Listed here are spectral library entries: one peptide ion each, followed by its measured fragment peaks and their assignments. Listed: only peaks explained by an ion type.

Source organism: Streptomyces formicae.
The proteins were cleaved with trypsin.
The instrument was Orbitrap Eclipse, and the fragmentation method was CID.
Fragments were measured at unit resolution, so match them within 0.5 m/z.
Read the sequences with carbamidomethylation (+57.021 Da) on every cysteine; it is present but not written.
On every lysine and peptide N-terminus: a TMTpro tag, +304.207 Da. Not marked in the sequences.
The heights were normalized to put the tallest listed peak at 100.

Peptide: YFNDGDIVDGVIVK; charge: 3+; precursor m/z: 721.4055
451.30:100.0 (y1);452.20:11.6 (y1 isotope);550.39:56.5 (y2);
614.95:7.8 (b8++);663.43:32.3 (y3);700.88:20.0 (b10++);
745.54:26.2 (y4-NH3);750.34:55.7 (b11++);774.87:44.0 (y12++);
802.49:5.8 (y5-NH3);806.90:70.5 (b12++);856.39:75.5 (b13++);
901.34:6.0 (b5);1016.41:8.2 (b6)
Posterior probability: 99%